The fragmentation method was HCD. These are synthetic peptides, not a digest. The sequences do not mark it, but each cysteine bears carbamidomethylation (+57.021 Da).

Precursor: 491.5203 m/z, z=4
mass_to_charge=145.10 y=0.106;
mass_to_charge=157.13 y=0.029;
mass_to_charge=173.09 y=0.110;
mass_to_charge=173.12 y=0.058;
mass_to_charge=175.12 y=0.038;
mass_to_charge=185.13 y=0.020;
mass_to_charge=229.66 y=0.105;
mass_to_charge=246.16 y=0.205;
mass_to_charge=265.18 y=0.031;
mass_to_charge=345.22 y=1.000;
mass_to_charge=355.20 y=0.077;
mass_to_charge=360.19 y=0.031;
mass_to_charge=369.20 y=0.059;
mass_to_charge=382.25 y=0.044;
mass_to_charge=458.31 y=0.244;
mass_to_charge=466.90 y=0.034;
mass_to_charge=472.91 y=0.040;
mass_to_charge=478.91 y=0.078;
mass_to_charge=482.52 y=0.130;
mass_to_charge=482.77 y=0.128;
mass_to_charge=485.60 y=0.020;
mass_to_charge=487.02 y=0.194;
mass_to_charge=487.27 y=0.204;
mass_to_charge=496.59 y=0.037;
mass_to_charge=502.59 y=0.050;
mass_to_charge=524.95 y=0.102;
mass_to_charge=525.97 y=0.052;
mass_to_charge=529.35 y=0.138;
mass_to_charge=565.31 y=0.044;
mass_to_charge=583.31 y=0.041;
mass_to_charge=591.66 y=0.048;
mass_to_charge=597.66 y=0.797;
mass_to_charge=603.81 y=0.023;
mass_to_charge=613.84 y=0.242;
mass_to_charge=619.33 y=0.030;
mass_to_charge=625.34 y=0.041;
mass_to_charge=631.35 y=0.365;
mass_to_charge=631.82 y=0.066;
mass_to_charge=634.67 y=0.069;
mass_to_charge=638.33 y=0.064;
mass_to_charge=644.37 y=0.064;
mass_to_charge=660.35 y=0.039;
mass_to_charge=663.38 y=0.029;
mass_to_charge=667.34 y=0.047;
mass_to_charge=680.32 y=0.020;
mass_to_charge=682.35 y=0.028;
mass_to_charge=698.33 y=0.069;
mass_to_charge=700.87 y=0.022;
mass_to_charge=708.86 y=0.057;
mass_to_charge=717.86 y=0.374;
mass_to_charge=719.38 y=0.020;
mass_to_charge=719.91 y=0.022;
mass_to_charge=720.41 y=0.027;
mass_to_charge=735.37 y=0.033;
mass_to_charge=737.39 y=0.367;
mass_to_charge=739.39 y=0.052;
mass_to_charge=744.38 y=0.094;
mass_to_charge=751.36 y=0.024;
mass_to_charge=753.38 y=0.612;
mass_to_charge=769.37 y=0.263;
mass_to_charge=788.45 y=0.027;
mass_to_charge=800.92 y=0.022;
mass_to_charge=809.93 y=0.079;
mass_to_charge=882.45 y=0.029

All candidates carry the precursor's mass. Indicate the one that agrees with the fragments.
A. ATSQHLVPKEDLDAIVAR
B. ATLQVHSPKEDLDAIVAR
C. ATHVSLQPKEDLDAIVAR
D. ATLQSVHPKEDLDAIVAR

A, sequence ATSQHLVPKEDLDAIVAR. The number of matched b and y ions is 27 for A, 23 for B, 23 for C and 23 for D.

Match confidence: confident
Fragment assignments:
y3 345.22
y16^3+ 597.66
b14^2+ 753.38
b13^2+ 717.86
b7 737.39
y17^3+ 631.35
y4 458.31
y11^2+ 613.84
y2 246.16
precursor-17^4+ 487.27
precursor-18^4+ 487.02
y5 529.35
b2 173.09
a2 145.10
y4^2+ 229.66
b14-18^2+ 744.38
b15^2+ 809.93
b13^3+ 478.91
int. PKEDLD 698.33
b6 638.33
y6 644.37
b7^2+ 369.20
y3^2+ 173.12
b13-18^2+ 708.86
y14^3+ 525.97
b14^3+ 502.59
int. PKEDL 583.31
b12^2+ 660.35
y1 175.12
b7-18^2+ 360.19
y5^2+ 265.18
y12^2+ 663.38
int. AI-28 157.13
y13^2+ isotope 720.41
y14^2+ 788.45
b11^2+ 603.81
y13^2+ 719.91
b15-18^2+ 800.92
b7-18 719.38
int. AI 185.13